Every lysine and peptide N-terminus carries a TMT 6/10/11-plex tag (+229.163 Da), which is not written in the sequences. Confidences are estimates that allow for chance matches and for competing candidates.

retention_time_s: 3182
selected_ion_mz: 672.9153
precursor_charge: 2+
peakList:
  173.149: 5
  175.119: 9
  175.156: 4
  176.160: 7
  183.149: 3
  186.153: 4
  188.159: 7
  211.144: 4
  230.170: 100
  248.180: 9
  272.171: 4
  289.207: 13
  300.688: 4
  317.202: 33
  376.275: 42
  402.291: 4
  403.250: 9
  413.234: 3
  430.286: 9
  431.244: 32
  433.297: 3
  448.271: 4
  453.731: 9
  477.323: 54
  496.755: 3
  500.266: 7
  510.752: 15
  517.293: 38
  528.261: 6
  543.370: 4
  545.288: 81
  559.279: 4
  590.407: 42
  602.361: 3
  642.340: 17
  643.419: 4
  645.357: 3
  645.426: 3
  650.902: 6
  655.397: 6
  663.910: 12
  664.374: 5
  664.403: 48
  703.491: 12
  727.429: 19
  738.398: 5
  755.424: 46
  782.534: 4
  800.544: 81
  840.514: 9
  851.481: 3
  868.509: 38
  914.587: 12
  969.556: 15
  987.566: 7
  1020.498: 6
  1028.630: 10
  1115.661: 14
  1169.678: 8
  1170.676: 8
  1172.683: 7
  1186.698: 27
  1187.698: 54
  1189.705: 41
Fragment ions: 183.15 is int. PL-CO; 211.14 is int. PL; 230.17 is tag ion; 289.21 is a1+; 317.20 is b1+; 376.28 is y1+; 403.25 is a2+; 413.23 is b2-H2O+; 431.24 is b2+; 477.32 is y2+; 517.29 is a3+; 528.26 is b3-NH3+; 545.29 is b3+; 590.41 is y3+; 642.34 is b4+; 663.91 is precursor-H2O++; 664.40 is precursor-NH3++; 703.49 is y4+; 727.43 is a5+; 738.40 is b5-NH3+; 755.42 is b5+; 782.53 is y5-H2O+; 800.54 is y5+; 840.51 is a6+; 851.48 is b6-NH3+; 868.51 is b6+; 914.59 is y6+; 969.56 is b7+; 1028.63 is y7+
Candidate sequences:
- SNNPLLTK [99%]
Mods: only the fixed ones
Chemical formula: C54[13C]8H107N13[15N]2O17
Matched intensity: 71%
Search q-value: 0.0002
Source protein: MAP kinase-activated protein kinase 2 (MAPk-Ak2, P49071)
Residues whose order the peaks leave open: none

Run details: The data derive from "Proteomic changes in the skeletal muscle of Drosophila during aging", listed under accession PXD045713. Species: Drosophila melanogaster. The proteins were cleaved with trypsin. Spectra were acquired by HCD fragmentation; the instrument was Orbitrap Fusion.